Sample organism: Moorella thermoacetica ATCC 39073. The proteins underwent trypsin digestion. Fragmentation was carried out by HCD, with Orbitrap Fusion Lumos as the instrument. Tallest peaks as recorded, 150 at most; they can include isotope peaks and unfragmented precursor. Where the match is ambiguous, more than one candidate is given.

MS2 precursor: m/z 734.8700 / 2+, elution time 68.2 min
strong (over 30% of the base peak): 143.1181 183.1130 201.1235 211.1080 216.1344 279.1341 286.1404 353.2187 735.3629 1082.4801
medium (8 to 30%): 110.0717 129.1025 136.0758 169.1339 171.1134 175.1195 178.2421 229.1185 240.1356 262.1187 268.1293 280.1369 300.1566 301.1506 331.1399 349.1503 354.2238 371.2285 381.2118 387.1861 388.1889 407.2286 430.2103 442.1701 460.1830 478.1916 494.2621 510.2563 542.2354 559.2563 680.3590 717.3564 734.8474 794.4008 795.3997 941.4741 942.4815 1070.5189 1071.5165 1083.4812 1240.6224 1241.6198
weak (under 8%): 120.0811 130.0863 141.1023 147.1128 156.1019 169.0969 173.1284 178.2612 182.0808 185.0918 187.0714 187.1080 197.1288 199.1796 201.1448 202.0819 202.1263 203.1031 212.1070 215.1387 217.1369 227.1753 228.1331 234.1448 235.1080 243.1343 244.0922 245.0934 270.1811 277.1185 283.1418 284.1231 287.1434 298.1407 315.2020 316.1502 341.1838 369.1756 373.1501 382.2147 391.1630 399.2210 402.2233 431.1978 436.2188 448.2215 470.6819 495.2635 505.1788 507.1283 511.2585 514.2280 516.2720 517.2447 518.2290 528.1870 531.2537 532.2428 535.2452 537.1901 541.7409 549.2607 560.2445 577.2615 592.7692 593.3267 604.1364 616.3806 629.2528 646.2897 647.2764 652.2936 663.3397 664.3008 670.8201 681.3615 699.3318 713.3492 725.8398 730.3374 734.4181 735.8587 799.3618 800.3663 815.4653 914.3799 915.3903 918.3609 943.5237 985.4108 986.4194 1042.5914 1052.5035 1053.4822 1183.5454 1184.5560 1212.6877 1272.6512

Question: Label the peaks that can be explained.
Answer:
- y1 +Y, 182.0808
- y2 +P, 279.1341
- y3 +K, 407.2286
- y4 +S, 494.2621
- y5 +V, 593.3267
- y6 +S, 680.3590
- y7 +N, 794.4008
- y8 +F, 941.4741
- y9 +E, 1070.5189
- y11 +GI, 1240.6224
- b2 +EV, 229.1185
- b3 +G, 286.1404
- b4 +I, 399.2210
- y6-17, 663.3397
- y9-18, 1052.5035
- y9-17, 1053.4822
- b2-18, 211.1080
- b3-18, 268.1293
- b4-18, 381.2118
- b5-18, 510.2563
- a2, 201.1235
- a4, 371.2285
- internal VGI, 270.1811
- internal NSV-18, 283.1418
- internal GIE, 300.1566
- internal NSV, 301.1506
- internal VSK, 315.2020
- internal FNS-18, 331.1399
- internal FNS, 349.1503
- internal EFN-18, 373.1501
- internal EFN, 391.1630
- internal FNSV, 448.2215
- internal EFNS, 478.1916
- imm(F), 120.0811
- imm(Y), 136.0758
- a2 M+1, 202.1263
- y2 M+1, 280.1369
- b3 M+1, 287.1434
- b4-18 M+1, 382.2147
- y4 M+1, 495.2635
- b5-18 M+1, 511.2585
- y6 M+1, 681.3615
- y7 M+1, 795.3997
- y8 M+1, 942.4815
- y9 M+1, 1071.5165
- y11 M+1, 1241.6198

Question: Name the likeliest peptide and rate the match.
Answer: {"EVGIEFNSVSKPY": "99%"}

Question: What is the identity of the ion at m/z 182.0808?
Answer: The ion y1 accounts for m/z 182.0808: the last residue (Y), charge 1+.

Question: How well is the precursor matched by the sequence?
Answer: The m/z calculates to 734.8696, so the error is +0.6 ppm.

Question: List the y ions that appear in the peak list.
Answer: y1, y2, y3, y4, y5, y6, y7, y8, y9 and y11.